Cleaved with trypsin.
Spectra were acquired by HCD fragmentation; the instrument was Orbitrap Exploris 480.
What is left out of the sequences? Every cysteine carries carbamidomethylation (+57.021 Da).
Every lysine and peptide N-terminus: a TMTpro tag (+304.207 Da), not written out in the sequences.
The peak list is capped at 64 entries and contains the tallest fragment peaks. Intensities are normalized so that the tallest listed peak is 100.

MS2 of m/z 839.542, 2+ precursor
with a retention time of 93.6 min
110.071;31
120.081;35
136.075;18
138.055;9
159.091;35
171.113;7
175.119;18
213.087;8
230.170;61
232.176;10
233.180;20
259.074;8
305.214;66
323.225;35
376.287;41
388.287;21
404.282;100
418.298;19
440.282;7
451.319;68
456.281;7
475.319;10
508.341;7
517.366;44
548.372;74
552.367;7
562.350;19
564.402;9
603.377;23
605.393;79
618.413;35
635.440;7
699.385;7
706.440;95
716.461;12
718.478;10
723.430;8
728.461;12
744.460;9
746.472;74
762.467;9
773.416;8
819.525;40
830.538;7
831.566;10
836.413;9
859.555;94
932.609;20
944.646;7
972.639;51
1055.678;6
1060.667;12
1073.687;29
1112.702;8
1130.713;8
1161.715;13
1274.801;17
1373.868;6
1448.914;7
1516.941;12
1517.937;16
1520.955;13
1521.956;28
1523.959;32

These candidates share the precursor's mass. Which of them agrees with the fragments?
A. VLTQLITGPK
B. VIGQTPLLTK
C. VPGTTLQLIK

(A)
A count of matched b and y ions gives 17 for A, 6 for B and 4 for C.

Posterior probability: 0.99
Peaks accounted for: 305.214 is intact tag, 376.287 is a1, 404.282 is b1, 451.319 is y1, 456.281 is int LTQL, 517.366 is b2, 548.372 is y2, 605.393 is y3, 618.413 is b3, 706.440 is y4, 718.478 is a4, 728.461 is b4-H2O, 746.472 is b4, 819.525 is y5, 830.538 is prec-H2O²⁺, 831.566 is a5, 859.555 is b5, 932.609 is y6, 944.646 is a6, 972.639 is b6, 1055.678 is b7-H2O, 1060.667 is y7, 1073.687 is b7, 1112.702 is b8-H2O, 1130.713 is b8, 1161.715 is y8, 1274.801 is y9